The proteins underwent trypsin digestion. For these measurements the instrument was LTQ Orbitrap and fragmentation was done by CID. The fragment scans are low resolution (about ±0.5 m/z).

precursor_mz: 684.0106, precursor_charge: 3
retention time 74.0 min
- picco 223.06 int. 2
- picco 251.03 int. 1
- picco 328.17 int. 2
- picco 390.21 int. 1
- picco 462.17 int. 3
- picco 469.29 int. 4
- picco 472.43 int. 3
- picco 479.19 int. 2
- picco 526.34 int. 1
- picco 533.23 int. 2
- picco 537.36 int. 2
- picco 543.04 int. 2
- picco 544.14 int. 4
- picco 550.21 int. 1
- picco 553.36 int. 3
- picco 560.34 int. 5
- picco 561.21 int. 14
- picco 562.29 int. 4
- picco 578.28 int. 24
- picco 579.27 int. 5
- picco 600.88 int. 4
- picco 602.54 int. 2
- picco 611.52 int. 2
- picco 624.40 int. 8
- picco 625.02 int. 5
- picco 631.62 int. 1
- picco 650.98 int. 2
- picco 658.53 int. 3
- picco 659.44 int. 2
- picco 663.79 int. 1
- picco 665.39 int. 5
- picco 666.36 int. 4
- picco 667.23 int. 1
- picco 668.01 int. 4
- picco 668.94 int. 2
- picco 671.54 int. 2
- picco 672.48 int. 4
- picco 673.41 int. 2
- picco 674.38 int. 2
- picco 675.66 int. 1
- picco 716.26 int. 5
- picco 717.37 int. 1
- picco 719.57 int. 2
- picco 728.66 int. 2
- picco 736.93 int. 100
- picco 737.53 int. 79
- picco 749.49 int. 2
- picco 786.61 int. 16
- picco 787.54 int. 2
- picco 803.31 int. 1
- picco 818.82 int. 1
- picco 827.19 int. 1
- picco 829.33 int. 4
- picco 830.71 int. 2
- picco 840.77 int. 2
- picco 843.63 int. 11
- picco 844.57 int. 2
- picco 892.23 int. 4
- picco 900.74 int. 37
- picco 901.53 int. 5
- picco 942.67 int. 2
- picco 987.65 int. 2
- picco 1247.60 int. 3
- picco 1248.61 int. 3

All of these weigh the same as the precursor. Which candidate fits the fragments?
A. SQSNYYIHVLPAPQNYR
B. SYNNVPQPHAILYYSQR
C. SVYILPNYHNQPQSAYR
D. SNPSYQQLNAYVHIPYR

The answer is SYNNVPQPHAILYYSQR, option B.

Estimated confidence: 99%
Interpreted peaks: 553.36 = y4, 716.26 = y5 +Y, 829.33 = y6 +L, 1247.60 = y10, 624.40 = y10++, 736.93 = y12++ +PQ, 786.61 = y13++ +V, 843.63 = y14++ +N, 900.74 = y15++ +N, 479.19 = b4, 578.28 = b5 +V, 668.01 = b12++, 749.49 = b13++ +Y, 462.17 = b4-NH3, 561.21 = b5-NH3, 223.06 = a2, 562.29 = b5-NH3 iso1, 579.27 = b5 iso1, 717.37 = y5 iso1, 1248.61 = y10 iso1